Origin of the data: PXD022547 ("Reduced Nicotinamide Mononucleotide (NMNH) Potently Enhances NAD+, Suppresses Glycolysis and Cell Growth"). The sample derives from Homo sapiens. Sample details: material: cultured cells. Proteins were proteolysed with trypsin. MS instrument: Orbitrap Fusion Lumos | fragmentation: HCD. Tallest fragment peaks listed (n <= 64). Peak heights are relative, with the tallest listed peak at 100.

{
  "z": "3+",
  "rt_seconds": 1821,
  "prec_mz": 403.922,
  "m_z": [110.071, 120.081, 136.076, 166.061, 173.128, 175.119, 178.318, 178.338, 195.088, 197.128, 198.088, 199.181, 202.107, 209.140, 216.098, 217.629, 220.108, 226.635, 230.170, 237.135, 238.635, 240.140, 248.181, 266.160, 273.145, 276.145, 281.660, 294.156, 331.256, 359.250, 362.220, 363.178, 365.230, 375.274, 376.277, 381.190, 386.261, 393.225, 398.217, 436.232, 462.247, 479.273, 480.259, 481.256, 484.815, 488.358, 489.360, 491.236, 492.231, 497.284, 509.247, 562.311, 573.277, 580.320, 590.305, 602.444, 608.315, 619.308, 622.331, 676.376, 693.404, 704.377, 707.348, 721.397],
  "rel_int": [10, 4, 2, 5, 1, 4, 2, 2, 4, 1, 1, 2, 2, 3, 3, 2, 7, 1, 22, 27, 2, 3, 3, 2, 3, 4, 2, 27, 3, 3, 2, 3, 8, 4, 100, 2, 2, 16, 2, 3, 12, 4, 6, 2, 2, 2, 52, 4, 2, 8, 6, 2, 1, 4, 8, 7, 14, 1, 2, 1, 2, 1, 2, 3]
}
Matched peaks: 110.071 -> Imm-H; 195.088 -> int(HG); 198.088 -> int(SQ-H2O); 209.140 -> a_2; 216.098 -> int(SQ); 230.170 -> cleaved tag; 237.135 -> b_2; 266.160 -> a_3; 276.145 -> b_3-H2O; 294.156 -> b_3; 359.250 -> y_1-NH3; 365.230 -> a_4; 376.277 -> y_1; 381.190 -> int(HGVS); 393.225 -> b_4; 462.247 -> b_5-H2O; 480.259 -> b_5; 489.360 -> y_2; 580.320 -> a_6; 590.305 -> b_6-H2O; 602.444 -> y_3; 608.315 -> b_6; 693.404 -> a_7; 704.377 -> b_7-NH3; 721.397 -> b_7
Putative peptide: VHGVSQLIK(tmt) (confidence 0.99)
Source protein: Leucine carboxyl methyltransferase 1 (LCMT1, Q9UIC8)
Protein positions: 74-82
Observed mass: 1208.744 Da
Order taken from the database: V1-H2